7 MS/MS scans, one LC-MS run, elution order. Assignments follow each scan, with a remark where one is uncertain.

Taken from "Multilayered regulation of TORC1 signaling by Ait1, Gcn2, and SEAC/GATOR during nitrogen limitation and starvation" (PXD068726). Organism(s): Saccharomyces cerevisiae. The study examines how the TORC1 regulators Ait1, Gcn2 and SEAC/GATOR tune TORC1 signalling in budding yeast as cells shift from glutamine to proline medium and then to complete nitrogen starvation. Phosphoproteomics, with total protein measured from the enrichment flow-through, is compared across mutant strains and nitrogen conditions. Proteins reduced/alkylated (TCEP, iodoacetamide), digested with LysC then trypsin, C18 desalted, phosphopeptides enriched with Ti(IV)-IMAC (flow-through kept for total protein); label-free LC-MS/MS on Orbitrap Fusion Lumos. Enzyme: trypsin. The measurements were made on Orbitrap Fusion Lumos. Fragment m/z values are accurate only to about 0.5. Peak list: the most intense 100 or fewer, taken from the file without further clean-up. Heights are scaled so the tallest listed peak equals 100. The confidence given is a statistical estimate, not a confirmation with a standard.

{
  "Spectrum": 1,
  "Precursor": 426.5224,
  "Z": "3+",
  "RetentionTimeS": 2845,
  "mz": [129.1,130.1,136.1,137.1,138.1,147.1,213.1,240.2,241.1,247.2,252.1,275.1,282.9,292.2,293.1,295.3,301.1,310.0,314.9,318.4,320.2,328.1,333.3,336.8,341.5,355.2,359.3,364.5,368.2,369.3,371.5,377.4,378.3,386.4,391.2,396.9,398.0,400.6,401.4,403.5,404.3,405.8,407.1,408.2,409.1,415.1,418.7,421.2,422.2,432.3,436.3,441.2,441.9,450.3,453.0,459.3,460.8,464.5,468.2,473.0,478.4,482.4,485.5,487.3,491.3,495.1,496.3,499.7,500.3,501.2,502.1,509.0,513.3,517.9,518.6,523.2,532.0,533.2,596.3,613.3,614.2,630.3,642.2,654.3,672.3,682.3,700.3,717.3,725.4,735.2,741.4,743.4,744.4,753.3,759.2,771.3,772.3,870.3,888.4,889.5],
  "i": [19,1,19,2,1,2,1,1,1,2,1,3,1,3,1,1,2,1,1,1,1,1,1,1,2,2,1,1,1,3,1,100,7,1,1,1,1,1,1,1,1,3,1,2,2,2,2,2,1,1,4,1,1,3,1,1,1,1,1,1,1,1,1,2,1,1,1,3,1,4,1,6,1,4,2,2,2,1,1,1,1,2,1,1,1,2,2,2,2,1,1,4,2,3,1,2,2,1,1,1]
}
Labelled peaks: -
Possible peptides: unassigned

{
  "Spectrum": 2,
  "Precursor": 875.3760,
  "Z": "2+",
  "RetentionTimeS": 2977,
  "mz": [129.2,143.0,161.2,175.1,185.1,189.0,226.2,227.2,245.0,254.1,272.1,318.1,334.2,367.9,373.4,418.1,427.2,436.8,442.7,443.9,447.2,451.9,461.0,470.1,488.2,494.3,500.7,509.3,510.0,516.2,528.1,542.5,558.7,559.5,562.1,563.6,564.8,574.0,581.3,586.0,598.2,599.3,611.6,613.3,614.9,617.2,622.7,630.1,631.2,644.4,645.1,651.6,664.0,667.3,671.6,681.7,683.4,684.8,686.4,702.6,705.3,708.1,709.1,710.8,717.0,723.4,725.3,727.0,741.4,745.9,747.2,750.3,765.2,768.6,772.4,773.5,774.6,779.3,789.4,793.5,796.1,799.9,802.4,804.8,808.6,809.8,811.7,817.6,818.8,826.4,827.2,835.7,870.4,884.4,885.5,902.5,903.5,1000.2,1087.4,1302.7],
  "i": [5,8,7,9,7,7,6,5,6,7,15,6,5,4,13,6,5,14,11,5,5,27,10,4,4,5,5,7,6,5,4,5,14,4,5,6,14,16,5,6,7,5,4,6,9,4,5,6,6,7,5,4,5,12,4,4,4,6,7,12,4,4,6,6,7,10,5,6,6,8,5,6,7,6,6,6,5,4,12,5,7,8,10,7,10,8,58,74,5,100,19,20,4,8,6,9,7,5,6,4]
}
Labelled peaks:
* 175.1 = y(1)+
* 558.7 = y(9)++
* 189.0 = b(2)+
* 750.3 = b(7)+
* 789.4 = y(7)-H3PO4+
* 870.4 = y(7)-NH3+
* 902.5 = y(8)-H3PO4+
* 451.9 = y(8)-H3PO4++
* 574.0 = y(10)-H3PO4++
* 272.1 = b(3)-H2O+
* 488.2 = b(5)-H2O+
* 617.2 = b(6)-H2O+
* 161.2 = a(2)+
* 826.4 = parent-H3PO4++
* 903.5 = y(8)-H3PO4+ iso1
Possible peptides: {"STTTDEDLSSSQS(ph)RR": 0.55, "STTTDEDLSSS(ph)QSRR": 0.25, "STTTDEDLSS(ph)SQSRR": 0.10, "STTTDEDLS(ph)SSQSRR": 0.05}
Same sequence; the site is what is uncertain.
Taxon: Saccharomyces cerevisiae

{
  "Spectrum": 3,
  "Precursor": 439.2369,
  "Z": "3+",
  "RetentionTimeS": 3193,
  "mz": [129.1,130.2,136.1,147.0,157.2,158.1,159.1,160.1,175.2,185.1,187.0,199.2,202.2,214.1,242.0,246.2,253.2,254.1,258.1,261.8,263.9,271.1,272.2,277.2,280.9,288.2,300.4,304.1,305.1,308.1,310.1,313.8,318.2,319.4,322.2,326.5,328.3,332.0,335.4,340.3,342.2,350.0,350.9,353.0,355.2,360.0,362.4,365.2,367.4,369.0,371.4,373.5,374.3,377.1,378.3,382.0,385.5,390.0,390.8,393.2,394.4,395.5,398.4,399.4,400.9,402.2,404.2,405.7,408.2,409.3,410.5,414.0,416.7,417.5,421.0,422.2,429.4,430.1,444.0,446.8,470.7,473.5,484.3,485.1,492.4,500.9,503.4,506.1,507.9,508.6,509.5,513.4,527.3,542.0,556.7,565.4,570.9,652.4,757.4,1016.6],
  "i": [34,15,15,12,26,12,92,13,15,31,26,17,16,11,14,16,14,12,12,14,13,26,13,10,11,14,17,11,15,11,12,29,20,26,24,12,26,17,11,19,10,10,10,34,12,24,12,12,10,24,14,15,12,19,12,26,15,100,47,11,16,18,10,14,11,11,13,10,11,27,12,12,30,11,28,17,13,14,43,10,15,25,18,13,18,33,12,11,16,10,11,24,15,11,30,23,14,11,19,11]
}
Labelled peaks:
* 147.0 = y(1)+
* 246.2 = y(2)+
* 484.3 = y(4)+
* 757.4 = y(7)+
* 473.5 = y(9)++
* 1016.6 = y(10)+
* 565.4 = y(11)++
* 187.0 = b(2)+
* 416.7 = b(9)++
* 129.1 = y(1)-H2O+
* 159.1 = a(2)+
Possible peptides: {"SVLASTSADHTVK": 0.95}
Molecular formula: C55H94N16O21 | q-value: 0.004 | Taxon: Saccharomyces cerevisiae | Residues the ladder does not order: S1-V2, S5-T6, S7-D9, H10-T11

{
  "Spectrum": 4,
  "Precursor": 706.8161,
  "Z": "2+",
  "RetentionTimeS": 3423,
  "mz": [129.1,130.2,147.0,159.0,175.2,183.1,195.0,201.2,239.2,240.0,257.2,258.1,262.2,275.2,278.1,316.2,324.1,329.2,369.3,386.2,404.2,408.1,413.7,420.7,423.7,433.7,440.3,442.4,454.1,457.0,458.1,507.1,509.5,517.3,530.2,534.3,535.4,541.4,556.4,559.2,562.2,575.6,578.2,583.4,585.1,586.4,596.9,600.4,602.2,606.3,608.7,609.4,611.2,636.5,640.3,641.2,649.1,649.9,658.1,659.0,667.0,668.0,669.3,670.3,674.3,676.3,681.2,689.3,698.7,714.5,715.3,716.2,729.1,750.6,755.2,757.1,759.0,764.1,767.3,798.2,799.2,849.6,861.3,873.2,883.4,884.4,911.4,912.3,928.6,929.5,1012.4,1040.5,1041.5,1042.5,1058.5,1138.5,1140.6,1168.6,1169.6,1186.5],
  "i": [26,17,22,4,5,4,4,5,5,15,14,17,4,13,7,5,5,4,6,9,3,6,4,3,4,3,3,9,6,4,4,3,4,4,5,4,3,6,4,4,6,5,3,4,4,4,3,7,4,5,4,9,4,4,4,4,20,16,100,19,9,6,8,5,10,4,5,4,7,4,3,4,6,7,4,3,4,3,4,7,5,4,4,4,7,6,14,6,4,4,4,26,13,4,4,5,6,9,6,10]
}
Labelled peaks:
* 147.0 = y(1)+
* 275.2 = y(2)+
* 404.2 = y(3)+
* 1041.5 = y(8)+
* 258.1 = b(2)+
* 600.4 = b(5)+
* 129.1 = y(1)-H2O+
* 257.2 = y(2)-H2O+
* 386.2 = y(3)-H2O+
* 1186.5 = y(10)-H3PO4+
* 240.0 = b(2)-H2O+
* 583.4 = b(5)-NH3+
* 911.4 = b(8)-H3PO4+
* 1040.5 = b(9)-H3PO4+
* 1168.6 = b(10)-H3PO4+
* 658.1 = parent-H3PO4++
* 912.3 = b(8)-H3PO4+ iso1
* 1042.5 = y(8)+ iso1
* 1169.6 = b(10)-H3PO4+ iso1
Possible peptides: {"QENVEMPT(ph)EKK": 0.85, "other": 0.15}
Molecular formula: C55H94N15O24PS | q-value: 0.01 | Taxon: Saccharomyces cerevisiae | Residues the ladder does not order: Q1-E2, V4-E5, M6-T8

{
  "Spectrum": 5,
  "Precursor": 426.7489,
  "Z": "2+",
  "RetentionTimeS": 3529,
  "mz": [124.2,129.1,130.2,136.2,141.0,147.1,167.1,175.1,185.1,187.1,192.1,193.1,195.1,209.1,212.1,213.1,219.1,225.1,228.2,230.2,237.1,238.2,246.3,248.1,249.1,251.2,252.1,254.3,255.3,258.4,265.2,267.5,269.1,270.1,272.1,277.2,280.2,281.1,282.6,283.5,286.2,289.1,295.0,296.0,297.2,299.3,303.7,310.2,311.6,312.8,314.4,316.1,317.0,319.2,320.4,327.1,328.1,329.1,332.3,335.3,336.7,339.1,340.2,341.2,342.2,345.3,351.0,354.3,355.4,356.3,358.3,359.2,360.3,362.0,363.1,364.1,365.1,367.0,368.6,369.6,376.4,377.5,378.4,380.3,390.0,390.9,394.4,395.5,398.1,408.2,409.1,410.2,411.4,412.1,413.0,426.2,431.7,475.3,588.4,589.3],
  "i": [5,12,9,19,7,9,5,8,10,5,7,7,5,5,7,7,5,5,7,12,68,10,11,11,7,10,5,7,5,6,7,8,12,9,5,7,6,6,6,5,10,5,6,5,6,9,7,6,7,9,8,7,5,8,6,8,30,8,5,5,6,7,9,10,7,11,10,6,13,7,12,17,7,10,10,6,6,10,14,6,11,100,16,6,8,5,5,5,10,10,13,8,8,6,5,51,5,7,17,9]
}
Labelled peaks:
* 147.1 = y(1)+
* 248.1 = y(2)+
* 588.4 = y(5)+
* 265.2 = b(2)+
* 129.1 = y(1)-H2O+
* 358.3 = y(3)-H2O+
* 359.2 = y(3)-NH3+
* 237.1 = a(2)+
* 376.4 = y(3)+ or y(6)++
* 136.2 = immonium Y
Possible peptides: {"TYLVQTK": 0.45, "other": 0.55}

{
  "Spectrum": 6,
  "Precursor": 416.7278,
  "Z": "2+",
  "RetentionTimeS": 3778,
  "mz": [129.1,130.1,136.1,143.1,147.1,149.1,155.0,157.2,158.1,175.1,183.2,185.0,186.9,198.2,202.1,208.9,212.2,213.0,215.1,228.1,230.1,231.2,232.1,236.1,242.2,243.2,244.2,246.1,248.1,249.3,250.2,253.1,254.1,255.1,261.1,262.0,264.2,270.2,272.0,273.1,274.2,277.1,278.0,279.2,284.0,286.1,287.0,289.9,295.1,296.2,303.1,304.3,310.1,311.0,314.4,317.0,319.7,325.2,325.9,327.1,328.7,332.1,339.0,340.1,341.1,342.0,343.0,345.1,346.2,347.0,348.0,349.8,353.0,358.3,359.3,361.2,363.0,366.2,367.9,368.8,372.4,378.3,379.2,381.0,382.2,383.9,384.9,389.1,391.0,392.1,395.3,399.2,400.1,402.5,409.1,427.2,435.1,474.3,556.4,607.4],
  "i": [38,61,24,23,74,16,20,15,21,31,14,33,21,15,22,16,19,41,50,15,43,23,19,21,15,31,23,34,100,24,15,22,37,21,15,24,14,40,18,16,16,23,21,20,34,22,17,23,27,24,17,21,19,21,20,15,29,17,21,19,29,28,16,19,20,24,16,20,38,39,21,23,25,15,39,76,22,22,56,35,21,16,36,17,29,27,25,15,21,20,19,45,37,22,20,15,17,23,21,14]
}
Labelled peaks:
* 147.1 = y(1)+
* 248.1 = y(2)+
* 361.2 = y(3)+
* 474.3 = y(4)+
* 230.1 = b(2)+
* 129.1 = y(1)-H2O+
* 213.0 = b(2)-NH3+
* 341.1 = b(3)-H2O+
* 202.1 = a(2)+
* 359.3 = y(6)++ or b(3)+
Possible peptides: {"DNELLTK": 0.55, "other": 0.45}

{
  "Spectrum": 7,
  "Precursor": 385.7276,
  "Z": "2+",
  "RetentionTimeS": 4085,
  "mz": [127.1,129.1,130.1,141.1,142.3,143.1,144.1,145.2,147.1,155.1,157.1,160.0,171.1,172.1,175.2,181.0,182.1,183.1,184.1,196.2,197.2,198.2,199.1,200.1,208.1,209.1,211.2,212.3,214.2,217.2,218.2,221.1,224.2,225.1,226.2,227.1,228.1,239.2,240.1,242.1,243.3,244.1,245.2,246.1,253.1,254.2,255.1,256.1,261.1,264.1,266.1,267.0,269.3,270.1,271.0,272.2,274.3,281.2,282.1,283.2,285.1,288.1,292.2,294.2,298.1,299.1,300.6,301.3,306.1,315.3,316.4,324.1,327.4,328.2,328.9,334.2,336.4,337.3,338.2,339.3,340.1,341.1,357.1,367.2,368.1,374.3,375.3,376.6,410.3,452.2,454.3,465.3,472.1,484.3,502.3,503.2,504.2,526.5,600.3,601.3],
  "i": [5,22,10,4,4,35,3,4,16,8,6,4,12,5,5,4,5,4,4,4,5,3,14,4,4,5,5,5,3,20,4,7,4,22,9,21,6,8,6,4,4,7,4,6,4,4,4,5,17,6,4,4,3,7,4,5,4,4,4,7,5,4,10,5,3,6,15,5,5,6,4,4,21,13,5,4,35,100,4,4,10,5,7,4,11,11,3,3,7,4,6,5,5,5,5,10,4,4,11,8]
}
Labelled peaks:
* 147.1 = y(1)+
* 261.1 = y(2)+
* 374.3 = y(3)+
* 503.2 = y(4)+
* 600.3 = y(5)+
* 300.6 = y(5)++
* 171.1 = b(2)+
* 129.1 = y(1)-H2O+
* 143.1 = a(2)+
* 375.3 = y(3)+ iso1
* 504.2 = y(4)+ iso1
Possible peptides: {"GLPELNK": 0.90}
Molecular formula: C34H59N9O11 | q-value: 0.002 | Taxon: Saccharomyces cerevisiae | Residues the ladder does not order: G1-L2